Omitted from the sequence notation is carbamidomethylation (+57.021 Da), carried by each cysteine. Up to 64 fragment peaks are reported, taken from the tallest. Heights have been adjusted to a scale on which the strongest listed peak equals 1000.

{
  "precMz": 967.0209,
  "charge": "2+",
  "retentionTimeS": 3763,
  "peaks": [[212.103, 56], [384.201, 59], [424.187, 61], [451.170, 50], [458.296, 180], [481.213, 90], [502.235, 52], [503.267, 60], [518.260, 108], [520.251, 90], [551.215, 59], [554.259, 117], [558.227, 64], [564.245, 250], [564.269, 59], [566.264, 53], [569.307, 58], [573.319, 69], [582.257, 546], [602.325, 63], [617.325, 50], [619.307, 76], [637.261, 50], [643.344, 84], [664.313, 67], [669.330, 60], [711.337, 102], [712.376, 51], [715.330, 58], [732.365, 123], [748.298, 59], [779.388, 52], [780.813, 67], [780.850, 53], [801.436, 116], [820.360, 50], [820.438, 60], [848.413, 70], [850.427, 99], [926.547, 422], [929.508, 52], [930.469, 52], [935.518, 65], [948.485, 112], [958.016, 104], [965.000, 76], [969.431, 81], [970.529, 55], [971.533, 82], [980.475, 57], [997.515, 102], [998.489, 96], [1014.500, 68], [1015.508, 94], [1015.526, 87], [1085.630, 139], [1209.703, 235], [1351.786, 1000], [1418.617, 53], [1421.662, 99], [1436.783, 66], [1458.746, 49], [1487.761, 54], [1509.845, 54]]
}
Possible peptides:
1) YLM(ox)GTPGIVALDLDPTLK	0.90
Modifications: oxidation on M3
Molecular formula: C88H145N19O27S
Calculated monoisotopic mass: 1932.0278 Da
Matched intensity: 41%
Bond coverage: 7 of 17
Observed mass: 1932.027 Da
Residues whose order the peaks leave open: Y1-M3, P6-V9, A10-L11, D12-L13, P15-K18
Fragment assignments: 424.187 (b3), 458.296 (y4), 481.213 (b4), 518.260 (b5-CH4SO), 564.245 (b5-H2O), 573.319 (y5), 582.257 (b5), 801.436 (y7), 820.438 (y16-NH3(2+)), 930.469 (b9-H2O), 948.485 (b9), 958.016 (p-H2O(2+)), 1351.786 (y13), 1509.845 (y15)

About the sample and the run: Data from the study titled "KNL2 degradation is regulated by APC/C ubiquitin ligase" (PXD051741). The specimen is from Arabidopsis thaliana. Sample conditions: extract: IgG bead affinity purification, in-gel tryptic digest. Enzyme used for proteolysis: trypsin. The mass spectrometer used for acquisition was maXis.